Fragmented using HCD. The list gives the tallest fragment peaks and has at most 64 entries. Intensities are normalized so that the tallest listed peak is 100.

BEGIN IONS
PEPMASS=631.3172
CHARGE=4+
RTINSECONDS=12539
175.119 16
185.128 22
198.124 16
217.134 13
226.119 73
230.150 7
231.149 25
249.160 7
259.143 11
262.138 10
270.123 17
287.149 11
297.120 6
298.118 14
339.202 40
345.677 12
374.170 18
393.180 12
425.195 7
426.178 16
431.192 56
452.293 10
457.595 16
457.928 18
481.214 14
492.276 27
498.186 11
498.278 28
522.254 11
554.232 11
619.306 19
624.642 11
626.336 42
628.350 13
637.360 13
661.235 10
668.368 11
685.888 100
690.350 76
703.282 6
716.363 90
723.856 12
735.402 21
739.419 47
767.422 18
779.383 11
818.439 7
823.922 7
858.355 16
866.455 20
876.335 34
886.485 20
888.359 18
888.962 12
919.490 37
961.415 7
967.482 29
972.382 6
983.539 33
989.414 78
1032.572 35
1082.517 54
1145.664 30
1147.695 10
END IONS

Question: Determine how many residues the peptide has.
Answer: 21 residues in total.

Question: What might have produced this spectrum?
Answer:
1) MNDHYTNLYPQLITKPSIMDK 0.99

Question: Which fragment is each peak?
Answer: y(12)++ (685.888), b(8) (989.414), y(6) (690.350), internal PQL (339.202), y(8) (919.490), y(9) (1032.572), b(7) (876.335), y(10) (1145.664), y(12)+++ M+1 (457.928), y(13)++ (767.422), y(12)+++ (457.595), y(11)-H2O++ (628.350), y(11)++ (637.360), y(3) (393.180), y(6)++ (345.677), b(5) (661.235), y(2) (262.138), y(7) (818.439), a(8) (961.415), b(8)-NH3 (972.382)
Another precursor seems to contribute: QWQYDANPFLQSVHR (3+, m/z 630.31): y(1) (175.119), y(4) (498.278), y(5) (626.336), y(6) (739.419), y(7) (886.485), y(8) (983.539)